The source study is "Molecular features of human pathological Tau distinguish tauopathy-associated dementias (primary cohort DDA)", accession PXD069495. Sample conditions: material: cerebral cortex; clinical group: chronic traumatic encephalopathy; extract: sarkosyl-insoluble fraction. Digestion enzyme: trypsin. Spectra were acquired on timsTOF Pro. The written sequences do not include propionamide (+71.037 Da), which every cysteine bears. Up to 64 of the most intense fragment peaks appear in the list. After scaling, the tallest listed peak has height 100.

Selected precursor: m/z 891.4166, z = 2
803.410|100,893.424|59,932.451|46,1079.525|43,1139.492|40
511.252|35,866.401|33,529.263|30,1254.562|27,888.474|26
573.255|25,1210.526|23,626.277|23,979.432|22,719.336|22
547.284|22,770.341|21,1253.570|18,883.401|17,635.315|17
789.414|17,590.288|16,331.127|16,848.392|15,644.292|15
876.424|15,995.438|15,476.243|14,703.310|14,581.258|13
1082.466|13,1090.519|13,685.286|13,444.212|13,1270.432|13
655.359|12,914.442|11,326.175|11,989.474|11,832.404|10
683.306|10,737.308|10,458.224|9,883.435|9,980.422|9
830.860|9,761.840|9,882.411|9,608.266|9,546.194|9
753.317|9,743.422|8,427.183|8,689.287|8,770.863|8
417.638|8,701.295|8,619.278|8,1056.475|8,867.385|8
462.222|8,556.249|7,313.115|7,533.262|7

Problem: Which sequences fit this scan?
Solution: EITNACFEPANQM[Oxidation]VK (confidence 98%)

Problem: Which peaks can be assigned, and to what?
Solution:
b_3-H2O	326.175
b_4	458.224
b_5-H2O	511.252
b_5	529.263
y_5	635.315
b_6	703.310
y_13-NH3^2	761.840
y_13^2	770.341
y_7	803.410
prec-H2O^2	882.411
y_8-H2O	914.442
y_8	932.451
b_8	979.432
y_9	1079.525
y_10	1253.570
y_10 M+1	1254.562

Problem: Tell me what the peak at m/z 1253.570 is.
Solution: The peak at m/z 1253.570 is assigned to y_10, which represents the last 10 residues (CFEPANQMVK), charge 1+.

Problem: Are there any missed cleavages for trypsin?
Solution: Zero missed sites.